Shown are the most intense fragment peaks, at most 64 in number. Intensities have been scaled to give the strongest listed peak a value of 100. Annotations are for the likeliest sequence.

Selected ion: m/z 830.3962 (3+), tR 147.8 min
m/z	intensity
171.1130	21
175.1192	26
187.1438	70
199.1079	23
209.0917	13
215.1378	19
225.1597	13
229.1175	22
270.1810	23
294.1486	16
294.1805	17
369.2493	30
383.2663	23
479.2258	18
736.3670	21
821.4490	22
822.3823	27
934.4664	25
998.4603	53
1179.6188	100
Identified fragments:
y2 +M(ox)K	294.15
y4 +NA	479.23
y7 +GVT	736.37
y9 +FD	998.46
b2 +TL	215.14
y9-CH4SO	934.47
a2	187.14
Peptide: TLEETGGTYVEPTIFDGVTNAM(ox)K - 60%
Measured neutral mass: 2488.167 Da

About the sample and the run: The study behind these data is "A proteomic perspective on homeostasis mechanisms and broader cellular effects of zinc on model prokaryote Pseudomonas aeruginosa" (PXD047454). The sample derives from Pseudomonas aeruginosa PAO1. Sample details: material: cells; medium: M9 minimal medium; time: 16 h (mid-log phase). Proteins were subjected to digestion with trypsin. Data were collected on Q Exactive.